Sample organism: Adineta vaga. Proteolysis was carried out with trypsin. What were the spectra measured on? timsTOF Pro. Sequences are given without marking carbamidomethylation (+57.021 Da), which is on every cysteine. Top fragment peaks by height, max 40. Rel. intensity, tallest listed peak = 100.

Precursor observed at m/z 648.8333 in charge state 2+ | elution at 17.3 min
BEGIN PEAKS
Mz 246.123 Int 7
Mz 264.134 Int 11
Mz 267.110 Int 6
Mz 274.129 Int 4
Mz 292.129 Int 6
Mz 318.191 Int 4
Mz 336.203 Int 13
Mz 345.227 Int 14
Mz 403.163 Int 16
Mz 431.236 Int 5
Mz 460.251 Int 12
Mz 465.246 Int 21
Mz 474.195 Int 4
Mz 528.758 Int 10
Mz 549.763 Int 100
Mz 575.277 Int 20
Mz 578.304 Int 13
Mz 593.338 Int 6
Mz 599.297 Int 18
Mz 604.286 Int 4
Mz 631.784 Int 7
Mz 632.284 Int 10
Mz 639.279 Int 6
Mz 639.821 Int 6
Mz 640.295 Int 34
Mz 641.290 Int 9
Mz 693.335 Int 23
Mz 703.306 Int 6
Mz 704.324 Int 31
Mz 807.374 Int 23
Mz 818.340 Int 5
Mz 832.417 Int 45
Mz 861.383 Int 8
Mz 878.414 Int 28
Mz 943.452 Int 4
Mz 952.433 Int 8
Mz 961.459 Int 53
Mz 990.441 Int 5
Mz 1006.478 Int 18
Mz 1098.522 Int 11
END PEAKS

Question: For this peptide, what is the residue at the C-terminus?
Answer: It is arginine (R).

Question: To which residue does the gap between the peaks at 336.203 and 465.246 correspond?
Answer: The separation is 129.043, consistent with glutamate (E) at residue mass 129.043.

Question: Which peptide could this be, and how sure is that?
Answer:
  VVHEKEDDLGR	99%

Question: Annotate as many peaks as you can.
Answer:
267.110  int HE
318.191  b3-H2O
336.203  b3
345.227  y3
460.251  y4
465.246  b4
549.763  y9 2+
575.277  y5
593.338  b5
599.297  y10 2+
639.821  p-H2O 2+
704.324  y6
832.417  y7
943.452  y8-H2O
952.433  b8
961.459  y8
1098.522  y9

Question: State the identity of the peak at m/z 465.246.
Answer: The ion b4 accounts for m/z 465.246: the first 4 residues (VVHE), charge 1+.